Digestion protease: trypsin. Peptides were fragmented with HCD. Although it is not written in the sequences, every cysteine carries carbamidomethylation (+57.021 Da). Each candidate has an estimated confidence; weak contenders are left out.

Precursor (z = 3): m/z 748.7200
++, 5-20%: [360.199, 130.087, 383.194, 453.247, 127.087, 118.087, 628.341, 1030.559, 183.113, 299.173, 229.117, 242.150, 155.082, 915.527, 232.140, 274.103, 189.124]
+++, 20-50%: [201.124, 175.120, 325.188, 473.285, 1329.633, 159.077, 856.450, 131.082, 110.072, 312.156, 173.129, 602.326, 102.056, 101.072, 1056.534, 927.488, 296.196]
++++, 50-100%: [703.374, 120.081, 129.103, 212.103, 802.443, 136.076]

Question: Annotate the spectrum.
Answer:
y1: 175.12
y2: 232.14
y3: 360.20
y4: 473.29
y5: 602.33
y6: 703.37
y7: 802.44
y8: 915.53
y9: 1030.56
b2: 159.08
b8: 856.45
b9: 927.49
b10: 1056.53
b13: 1329.63
a2: 131.08
internal-VT-28: 173.13
internal-VT-18: 183.11
internal-VT: 201.12
internal-DL: 229.12
internal-LQ: 242.15
internal-SAD: 274.10
internal-LQG: 299.17
imm Q: 101.07
imm E: 102.06

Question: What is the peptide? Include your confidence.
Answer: SAEEGRLLAESADLVTELQGR, probability 0.99